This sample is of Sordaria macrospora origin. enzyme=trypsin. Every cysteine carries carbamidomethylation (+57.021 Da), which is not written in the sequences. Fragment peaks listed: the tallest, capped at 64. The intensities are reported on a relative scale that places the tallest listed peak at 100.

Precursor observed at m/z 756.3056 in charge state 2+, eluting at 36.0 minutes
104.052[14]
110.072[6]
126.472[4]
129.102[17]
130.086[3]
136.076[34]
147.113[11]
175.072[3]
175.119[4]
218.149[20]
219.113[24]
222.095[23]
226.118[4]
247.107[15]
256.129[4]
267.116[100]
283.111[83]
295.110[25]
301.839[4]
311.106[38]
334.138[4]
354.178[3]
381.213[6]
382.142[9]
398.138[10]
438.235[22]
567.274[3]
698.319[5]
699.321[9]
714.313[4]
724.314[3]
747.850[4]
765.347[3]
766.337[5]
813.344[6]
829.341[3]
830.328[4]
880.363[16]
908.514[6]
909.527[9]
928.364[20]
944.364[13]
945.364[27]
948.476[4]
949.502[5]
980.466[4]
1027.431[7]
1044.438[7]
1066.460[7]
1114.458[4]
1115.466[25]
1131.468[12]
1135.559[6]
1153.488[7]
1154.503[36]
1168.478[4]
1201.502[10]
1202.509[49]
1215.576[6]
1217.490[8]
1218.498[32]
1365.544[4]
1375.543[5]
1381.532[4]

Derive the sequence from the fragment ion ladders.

The precursor ion at m/z 756.3056 carries charge 2+, so its neutral mass is 1510.597 Da.

Starting from water plus a proton (19.018), the y series reads from the C-terminus:
y1 147.113: +128.095 = K
y2 218.149: +71.036 = A
y3 381.213: +163.064 = Y
y4 438.235: +57.022 = G
y5 567.274: +129.039 = E
y6 698.319: +131.045 = M
y7 813.344: +115.025 = D
y8 928.364: +115.020 = D
y9 1027.431: +99.067 = V
y10 1114.458: +87.027 = S
y11 1201.502: +87.044 = S
Between the last y ion and the whole peptide (MH+): 310.10 = a gap that could be M(+15.99) + Y

In the b series, reading runs from the N-terminus and begins at a proton (1.007):
b2 311.106: +310.099 = a gap that could be M(+15.99) + Y
b3 398.138: +87.032 = S

Reading, N- to C-terminus: (310.099 Da)SSVDDMEGYAK (unresolved stretches are given as masses).

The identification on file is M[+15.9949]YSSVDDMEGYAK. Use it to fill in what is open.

The gap of 310.099 is M[+15.9949]Y, calculated 310.099.
Its calculated mass is 1510.596 Da, and the precursor gives 1510.597.

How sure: confident, 99%
Peaks accounted for:
104.052  imm M
129.102  y1-H2O
130.086  y1-NH3
136.076  imm Y
147.113  y1
218.149  y2
247.107  b2-CH4SO
283.111  a2
311.106  b2
334.138  b3-CH4SO
381.213  y3
398.138  b3
438.235  y4
567.274  y5
698.319  y6
813.344  y7
928.364  y8
1027.431  y9
1114.458  y10
1201.502  y11